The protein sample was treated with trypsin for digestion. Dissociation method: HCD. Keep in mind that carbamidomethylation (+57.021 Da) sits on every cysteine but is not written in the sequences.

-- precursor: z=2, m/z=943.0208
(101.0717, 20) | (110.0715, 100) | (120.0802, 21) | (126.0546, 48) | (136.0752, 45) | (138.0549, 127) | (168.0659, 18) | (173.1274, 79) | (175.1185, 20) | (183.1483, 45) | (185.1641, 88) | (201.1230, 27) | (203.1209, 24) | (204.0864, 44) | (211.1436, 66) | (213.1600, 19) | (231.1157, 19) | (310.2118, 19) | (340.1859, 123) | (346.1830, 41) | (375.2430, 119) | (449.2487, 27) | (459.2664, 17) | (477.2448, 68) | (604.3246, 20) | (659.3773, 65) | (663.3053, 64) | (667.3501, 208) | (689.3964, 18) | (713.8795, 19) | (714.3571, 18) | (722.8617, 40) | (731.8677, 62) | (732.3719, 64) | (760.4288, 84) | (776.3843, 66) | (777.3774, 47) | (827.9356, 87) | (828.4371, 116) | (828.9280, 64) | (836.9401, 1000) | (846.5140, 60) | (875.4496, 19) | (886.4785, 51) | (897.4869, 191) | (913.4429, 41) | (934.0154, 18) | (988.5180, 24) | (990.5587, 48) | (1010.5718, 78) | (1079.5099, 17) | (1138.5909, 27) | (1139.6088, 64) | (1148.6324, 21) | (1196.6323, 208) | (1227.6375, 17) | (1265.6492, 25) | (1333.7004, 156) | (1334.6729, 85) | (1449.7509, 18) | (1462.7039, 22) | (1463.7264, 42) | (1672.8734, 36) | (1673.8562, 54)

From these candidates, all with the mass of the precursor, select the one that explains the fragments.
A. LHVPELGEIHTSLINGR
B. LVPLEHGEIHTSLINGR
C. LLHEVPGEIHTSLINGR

B - LVPLEHGEIHTSLINGR. Matched b and y ions per candidate: 14 for A, 20 for B and 14 for C.

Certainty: 99%
Peak assignments: y15²⁺ = 836.9401; y12²⁺ = 667.3501; y11 = 1196.6323; y8 = 897.4869; y12 = 1333.7004; internal-PLE = 340.1859; y15-H2O²⁺ iso1 = 828.4371; immonium H = 110.0715; a2 = 185.1641; y15-H2O²⁺ = 827.9356; y7 = 760.4288; internal-SL-CO = 173.1274; y9 = 1010.5718; internal-PLEH = 477.2448; internal-PL = 211.1436; y6 = 659.3773; y10 = 1139.6088; internal-PLEHGE = 663.3053; y13²⁺ iso1 = 732.3719; y13²⁺ = 731.8677; y16²⁺ = 886.4785; internal-PL-CO = 183.1483; y3 = 346.1830; y13-H2O²⁺ = 722.8617; y15 = 1672.8734; internal-SL = 201.1230; y8²⁺ = 449.2487; y1 = 175.1185; b2 = 213.1600; b3 = 310.2118; b13²⁺ = 713.8795; precursor-H2O²⁺ = 934.0154; b6 = 689.3964; y4 = 459.2664